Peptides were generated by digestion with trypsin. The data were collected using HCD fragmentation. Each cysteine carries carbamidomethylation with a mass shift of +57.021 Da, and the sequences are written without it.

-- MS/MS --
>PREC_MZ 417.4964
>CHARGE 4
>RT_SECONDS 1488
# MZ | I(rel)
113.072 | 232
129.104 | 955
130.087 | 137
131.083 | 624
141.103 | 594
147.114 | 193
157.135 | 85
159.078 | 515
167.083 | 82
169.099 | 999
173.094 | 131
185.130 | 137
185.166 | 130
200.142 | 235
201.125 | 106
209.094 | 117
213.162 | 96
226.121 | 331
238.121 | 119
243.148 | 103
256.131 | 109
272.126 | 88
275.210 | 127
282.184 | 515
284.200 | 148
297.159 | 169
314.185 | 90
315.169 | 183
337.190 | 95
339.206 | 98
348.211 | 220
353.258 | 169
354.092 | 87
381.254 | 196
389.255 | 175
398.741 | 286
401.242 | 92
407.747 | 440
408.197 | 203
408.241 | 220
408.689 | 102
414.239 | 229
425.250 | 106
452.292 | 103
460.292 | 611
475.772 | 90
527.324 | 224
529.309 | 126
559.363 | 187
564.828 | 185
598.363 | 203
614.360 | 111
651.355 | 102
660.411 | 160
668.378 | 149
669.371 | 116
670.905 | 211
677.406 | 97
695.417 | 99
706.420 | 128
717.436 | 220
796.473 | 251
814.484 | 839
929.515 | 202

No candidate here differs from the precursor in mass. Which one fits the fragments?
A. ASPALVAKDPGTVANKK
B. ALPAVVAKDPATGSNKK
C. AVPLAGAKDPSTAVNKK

A. Matched fragment ions of the b and y series: 18 for A, 6 for B and 7 for C.

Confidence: very high
Assignments: 147.114 = y1 | 275.210 = y2 | 389.255 = y3 | 460.292 = y4 | 559.363 = y5 | 660.411 = y6 | 717.436 = y7 | 814.484 = y8 | 407.747 = y8++ | 929.515 = y9 | 529.309 = y10++ | 564.828 = y11++ | 614.360 = y12++ | 670.905 = y13++ | 706.420 = y14++ | 159.078 = b2 | 256.131 = b3 | 475.772 = b10++ | 129.104 = y1-H2O | 130.087 = y1-NH3 | 796.473 = y8-H2O | 398.741 = y8-H2O++ | 238.121 = b3-H2O | 131.083 = a2 | 141.103 = internal PA-CO | 157.135 = internal AL-CO | 169.099 = internal PA | 185.130 = internal AL | 185.166 = internal LV-CO | 200.142 = internal AK | 201.125 = internal TV | 213.162 = internal LV | 243.148 = internal NK | 282.184 = internal PAL | 284.200 = internal ALV | 314.185 = internal ANK | 315.169 = internal AKD | 381.254 = internal PALV | 414.239 = internal VAKD | 452.292 = internal PALVA